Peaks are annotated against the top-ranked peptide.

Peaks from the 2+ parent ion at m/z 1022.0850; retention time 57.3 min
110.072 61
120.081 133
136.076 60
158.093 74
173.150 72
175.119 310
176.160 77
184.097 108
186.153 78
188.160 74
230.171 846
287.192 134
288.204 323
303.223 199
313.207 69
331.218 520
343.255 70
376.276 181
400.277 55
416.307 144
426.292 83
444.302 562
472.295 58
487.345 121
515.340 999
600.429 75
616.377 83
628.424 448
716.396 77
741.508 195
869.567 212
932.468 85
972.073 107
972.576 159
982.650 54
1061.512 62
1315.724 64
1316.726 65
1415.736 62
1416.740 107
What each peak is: 175.12 = y1 +R, 288.20 = y2 +L, 716.40 = y5 +K[+100.0160]AE, 932.47 = y7 +SE, 1061.51 = y8 +E, 1415.74 = y11 +LQI, 331.22 = b1 +[+229.1629]-T, 444.30 = b2 +L, 515.34 = b3 +A, 628.42 = b4 +I, 741.51 = b5 +L, 869.57 = b6 +Q, 982.65 = b7 +I, 158.09 = y1-NH3, 426.29 = b2-H2O, 303.22 = a1, 416.31 = a2, 487.35 = a3, 600.43 = a4, 230.17 = intact tag, 1416.74 = y11 M+1
Match: [+229.1629]-TLAILQIESEK[+100.0160]AELR
Posterior probability: 85%
Modified residues: a TMT 6/10/11-plex tag on the N-terminus and succinylation on K11; Chemical formula: C87[13C]4H156N21[15N]O30; Error: +4.5 ppm; Intensity explained: 77%; Bond coverage: 11 of 14; Species: Mus musculus; Measured neutral mass: 2042.155 Da

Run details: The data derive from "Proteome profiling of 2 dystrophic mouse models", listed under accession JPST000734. In terms of species, the sample is from Mus musculus. Digest: trypsin. The measurements used Q Exactive as the mass spectrometer and HCD for fragmentation.